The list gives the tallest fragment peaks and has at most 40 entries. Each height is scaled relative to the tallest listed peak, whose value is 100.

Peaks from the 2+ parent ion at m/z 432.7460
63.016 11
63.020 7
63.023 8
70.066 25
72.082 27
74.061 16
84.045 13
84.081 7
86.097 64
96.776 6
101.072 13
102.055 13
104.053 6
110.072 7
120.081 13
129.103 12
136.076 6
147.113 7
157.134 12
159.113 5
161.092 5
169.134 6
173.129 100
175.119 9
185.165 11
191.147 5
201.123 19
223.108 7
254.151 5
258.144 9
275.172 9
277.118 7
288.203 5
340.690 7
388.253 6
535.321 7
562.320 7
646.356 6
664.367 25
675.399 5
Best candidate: TVEFLQK
Estimated confidence: 0.99
Modifications: none
Formula: C40H65N9O12
Monoisotopic mass: 863.4753 Da
Bonds covered: 5 of 6
Order not shown by the fragments: T1-V2
Assignments: 147.113: y(1), 275.172: y(2), 388.253: y(3), 535.321: y(4), 664.367: y(5), 201.123: b(2), 129.103: y(1)-H2O, 258.144: y(2)-NH3, 646.356: y(5)-H2O, 74.061: a(1), 173.129: a(2), 277.118: int(EF), 72.082: imm. V, 84.045: imm. E-H2O, 84.081: imm. K-NH3, 86.097: imm. L/I, 101.072: imm. Q, 102.055: imm. E, 120.081: imm. F

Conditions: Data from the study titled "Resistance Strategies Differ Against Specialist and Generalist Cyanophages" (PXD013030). enzyme=trypsin. MS2 spectra: HCD, acquired on Q Exactive.